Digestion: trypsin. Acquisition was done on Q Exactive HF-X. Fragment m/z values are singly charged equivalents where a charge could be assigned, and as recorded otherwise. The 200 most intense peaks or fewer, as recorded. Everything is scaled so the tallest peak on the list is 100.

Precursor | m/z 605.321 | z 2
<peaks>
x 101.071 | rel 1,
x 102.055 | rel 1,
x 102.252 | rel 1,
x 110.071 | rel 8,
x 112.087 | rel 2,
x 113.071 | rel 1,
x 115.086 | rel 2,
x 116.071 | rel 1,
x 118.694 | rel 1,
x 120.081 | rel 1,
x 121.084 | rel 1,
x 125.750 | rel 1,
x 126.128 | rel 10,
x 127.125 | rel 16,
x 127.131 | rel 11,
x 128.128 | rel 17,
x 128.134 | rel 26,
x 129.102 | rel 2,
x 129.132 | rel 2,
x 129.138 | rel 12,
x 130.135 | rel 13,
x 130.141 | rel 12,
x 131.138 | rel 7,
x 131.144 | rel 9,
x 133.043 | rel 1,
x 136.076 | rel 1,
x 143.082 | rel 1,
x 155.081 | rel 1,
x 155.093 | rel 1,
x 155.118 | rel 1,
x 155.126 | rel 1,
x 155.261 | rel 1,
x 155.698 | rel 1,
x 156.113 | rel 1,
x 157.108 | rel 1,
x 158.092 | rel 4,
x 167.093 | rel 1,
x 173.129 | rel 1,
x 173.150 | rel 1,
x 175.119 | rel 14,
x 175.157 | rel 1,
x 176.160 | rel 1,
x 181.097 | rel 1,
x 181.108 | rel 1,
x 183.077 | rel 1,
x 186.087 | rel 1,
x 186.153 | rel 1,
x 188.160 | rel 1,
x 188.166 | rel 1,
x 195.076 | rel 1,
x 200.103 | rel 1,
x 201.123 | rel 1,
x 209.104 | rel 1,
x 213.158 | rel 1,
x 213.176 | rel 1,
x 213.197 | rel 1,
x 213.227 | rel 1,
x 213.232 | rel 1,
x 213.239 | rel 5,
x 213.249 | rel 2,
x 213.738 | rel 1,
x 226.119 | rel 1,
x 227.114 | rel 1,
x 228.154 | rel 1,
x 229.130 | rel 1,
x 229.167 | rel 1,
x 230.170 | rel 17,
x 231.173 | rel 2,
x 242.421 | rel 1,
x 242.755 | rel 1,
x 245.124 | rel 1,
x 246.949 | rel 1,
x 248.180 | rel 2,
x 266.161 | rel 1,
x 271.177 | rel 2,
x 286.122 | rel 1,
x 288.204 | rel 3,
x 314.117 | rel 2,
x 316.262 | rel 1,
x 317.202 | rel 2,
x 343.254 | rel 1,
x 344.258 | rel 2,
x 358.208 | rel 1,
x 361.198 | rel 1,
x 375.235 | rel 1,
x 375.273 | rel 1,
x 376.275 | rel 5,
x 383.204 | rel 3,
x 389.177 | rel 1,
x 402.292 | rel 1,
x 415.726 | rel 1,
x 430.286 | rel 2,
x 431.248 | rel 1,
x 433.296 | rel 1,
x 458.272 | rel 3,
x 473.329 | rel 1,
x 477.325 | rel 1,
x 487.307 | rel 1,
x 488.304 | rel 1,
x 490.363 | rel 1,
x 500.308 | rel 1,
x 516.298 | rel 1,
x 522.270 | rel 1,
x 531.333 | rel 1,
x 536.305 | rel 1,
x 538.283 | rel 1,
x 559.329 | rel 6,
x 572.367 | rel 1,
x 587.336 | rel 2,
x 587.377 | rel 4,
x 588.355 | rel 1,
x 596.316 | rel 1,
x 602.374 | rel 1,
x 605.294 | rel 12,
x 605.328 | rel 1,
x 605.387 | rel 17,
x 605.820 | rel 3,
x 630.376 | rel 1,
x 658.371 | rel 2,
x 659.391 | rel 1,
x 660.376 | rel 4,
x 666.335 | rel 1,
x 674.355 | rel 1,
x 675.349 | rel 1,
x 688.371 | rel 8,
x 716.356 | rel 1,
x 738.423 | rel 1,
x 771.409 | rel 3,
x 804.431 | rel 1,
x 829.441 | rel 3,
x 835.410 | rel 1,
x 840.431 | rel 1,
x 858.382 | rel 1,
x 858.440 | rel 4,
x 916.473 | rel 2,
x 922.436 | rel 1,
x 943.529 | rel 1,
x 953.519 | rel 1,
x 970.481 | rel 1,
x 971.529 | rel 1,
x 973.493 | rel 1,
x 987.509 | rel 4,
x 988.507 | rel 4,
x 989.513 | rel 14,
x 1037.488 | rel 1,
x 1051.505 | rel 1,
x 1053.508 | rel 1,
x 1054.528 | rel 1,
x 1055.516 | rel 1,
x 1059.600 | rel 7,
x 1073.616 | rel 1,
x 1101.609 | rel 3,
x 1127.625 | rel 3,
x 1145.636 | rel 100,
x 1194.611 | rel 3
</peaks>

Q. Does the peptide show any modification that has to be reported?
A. Yes. Reportable: a TMT 6/10/11-plex tag on the N-terminus and oxidation on M5.

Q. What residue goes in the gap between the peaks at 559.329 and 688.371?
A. It works out to 129.042, which fits glutamate (E) (residue mass 129.043).

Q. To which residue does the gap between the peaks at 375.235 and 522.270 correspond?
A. The observed gap, 147.035, agrees with the residue mass of methionine (M) with oxidation, 147.035.

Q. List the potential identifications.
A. [TMT6plex]-SLEEM[Oxidation]SLR (almost certain, 99%)

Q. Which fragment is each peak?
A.
128.134 reporter
230.170 whole tag
128.128 reporter
127.125 reporter
175.119 y1
130.135 reporter
129.138 reporter
130.141 reporter
127.131 reporter
126.128 reporter
131.144 reporter
688.371 b4
131.138 reporter
559.329 b3
858.440 b6-CH4SO
158.092 y1-NH3
660.376 a4
458.272 y4-CH4SO
288.204 y2
829.441 y7-CH4SO
771.409 b5-CH4SO
129.132 reporter
231.173 whole tag isotope
317.202 b1
112.087 imm R-NH3
271.177 y2-NH3
430.286 b2
375.235 y3
358.208 y3-NH3
596.316 precursor-H2O 2+
531.333 a3
102.055 imm E
402.292 a2
716.356 y6-CH4SO
971.529 b7-CH4SO
835.410 b5
522.270 y4
922.436 b6
157.108 y1-H2O